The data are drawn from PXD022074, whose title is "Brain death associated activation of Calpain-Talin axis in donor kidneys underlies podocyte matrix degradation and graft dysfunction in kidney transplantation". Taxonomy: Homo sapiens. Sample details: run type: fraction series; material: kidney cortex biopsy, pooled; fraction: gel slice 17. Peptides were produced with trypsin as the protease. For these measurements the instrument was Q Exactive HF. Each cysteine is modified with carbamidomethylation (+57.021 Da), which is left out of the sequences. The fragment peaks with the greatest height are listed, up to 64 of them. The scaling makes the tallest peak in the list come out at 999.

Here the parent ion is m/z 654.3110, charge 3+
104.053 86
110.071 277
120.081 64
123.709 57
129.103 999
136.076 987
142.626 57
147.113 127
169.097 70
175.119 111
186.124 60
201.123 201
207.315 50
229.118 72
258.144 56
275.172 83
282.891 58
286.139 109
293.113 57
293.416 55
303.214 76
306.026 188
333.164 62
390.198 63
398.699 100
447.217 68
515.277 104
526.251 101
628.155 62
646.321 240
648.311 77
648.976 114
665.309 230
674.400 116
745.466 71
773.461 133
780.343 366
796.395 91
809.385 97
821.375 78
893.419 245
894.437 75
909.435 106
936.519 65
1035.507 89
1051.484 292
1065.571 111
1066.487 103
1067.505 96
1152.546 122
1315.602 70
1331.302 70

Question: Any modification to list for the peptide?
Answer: Yes, specifically oxidation on W14.

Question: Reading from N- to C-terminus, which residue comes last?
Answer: The residue is lysine (K).

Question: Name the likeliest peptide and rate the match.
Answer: KGTDIMYTGTLDCW(+15.99)RK (confidence 0.90)

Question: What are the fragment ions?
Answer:
104.05,immonium M
129.10,y1-H2O
136.08,immonium Y
147.11,y1
169.10,b2-NH3
186.12,b2
201.12,internal DI-CO
229.12,internal DI
258.14,b5²⁺
303.21,y2
333.16,y4²⁺
447.22,y6²⁺
515.28,b5
526.25,y8²⁺
646.32,b6
648.31,precursor-H2O³⁺
665.31,y4
780.34,y5
809.39,b7
893.42,y6
1051.48,y8
1152.55,y9
1315.60,y10

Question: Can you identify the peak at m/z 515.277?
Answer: The peak at m/z 515.277 belongs to b5, i.e. the first 5 residues (KGTDI), charge 1+.

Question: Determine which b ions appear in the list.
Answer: b2, b5, b6 and b7.

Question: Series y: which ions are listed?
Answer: y1, y2, y4, y5, y6, y8, y9 and y10.